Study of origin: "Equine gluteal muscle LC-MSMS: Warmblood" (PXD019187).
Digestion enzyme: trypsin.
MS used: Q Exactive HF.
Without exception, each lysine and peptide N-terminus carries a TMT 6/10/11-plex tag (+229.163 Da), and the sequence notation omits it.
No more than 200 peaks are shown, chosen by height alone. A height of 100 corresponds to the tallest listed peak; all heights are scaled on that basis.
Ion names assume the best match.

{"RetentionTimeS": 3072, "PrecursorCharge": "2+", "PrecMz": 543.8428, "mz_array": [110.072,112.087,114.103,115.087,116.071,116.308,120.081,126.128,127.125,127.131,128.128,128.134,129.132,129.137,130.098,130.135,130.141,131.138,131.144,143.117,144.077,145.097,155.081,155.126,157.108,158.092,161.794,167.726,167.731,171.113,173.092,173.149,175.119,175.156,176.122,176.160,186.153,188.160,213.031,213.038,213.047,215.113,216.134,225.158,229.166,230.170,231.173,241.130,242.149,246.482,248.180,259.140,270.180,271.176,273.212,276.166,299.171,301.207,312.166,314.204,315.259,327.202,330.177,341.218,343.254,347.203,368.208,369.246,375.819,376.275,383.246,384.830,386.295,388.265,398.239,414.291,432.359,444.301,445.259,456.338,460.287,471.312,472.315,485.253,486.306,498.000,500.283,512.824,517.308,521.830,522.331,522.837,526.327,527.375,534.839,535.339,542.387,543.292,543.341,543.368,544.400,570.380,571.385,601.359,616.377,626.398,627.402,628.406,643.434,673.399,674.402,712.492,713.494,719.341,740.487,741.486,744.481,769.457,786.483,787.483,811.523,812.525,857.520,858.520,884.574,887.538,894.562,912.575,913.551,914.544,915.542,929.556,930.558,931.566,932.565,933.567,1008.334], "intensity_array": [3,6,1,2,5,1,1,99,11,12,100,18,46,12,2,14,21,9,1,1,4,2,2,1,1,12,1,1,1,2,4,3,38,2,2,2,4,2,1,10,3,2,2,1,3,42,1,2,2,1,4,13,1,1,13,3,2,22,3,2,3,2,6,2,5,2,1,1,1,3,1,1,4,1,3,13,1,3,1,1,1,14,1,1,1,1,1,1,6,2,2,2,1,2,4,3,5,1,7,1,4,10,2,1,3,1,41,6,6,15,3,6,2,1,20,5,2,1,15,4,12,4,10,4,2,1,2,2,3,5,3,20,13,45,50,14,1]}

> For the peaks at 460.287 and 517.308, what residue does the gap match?
Delta = 57.021; match: glycine (G) (residue mass 57.021).

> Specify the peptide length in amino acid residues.
Peptide length = 9 residues.

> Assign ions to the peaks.
175.119 is y1+ +R, 276.166 is y2+ +T, 347.203 is y3+ +A, 460.287 is y4+ +L, 517.308 is y5+ +G, 616.377 is y6+ +V, 673.399 is y7+ +G, 786.483 is y8+ +L, 301.207 is b1+ +A, 414.291 is b2+ +L, 471.312 is b3+ +G, 570.380 is b4+ +V, 627.402 is b5+ +G, 740.487 is b6+ +L, 811.523 is b7+ +A, 912.575 is b8+ +T, 157.108 is y1-H2O+, 158.092 is y1-NH3+, 259.140 is y2-NH3+, 330.177 is y3-NH3+, 500.283 is y5-NH3+, 769.457 is y8-NH3+, 894.562 is b8-H2O+, 273.212 is a1+, 386.295 is a2+, 542.387 is a4+, 712.492 is a6+, 884.574 is a8+, 534.839 is p-H2O++, 143.117 is int. LG-CO, 145.097 is int. AT-CO, 155.081 is int. AT-H2O, 171.113 is int. LG, 173.092 is int. AT, 242.149 is int. GLA, 270.180 is int. LGV, 327.202 is int. LGVG, 341.218 is int. VGLA, 112.087 is imm. R-NH3, 230.170 is intact tag, 126.128 is reporter, 127.125 is reporter, 127.131 is reporter, 128.128 is reporter, 128.134 is reporter, 129.132 is reporter, 129.137 is reporter, 130.135 is reporter, 130.141 is reporter, 131.138 is reporter, 131.144 is reporter, 176.122 is y1+ isotope, 231.173 is intact tag isotope, 472.315 is b3+ isotope, 535.339 is p-H2O++ isotope, 571.385 is b4+ isotope, 628.406 is b5+ isotope, 674.402 is y7+ isotope, 713.494 is a6+ isotope, 741.486 is b6+ isotope, 787.483 is y8+ isotope, 812.525 is b7+ isotope

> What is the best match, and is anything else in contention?
ALGVGLATR - 0.99

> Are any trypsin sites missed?
Missed sites: 0.

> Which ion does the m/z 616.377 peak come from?
m/z 616.377 is labelled y6+, which refers to the last 6 residues (VGLATR), charge 1+.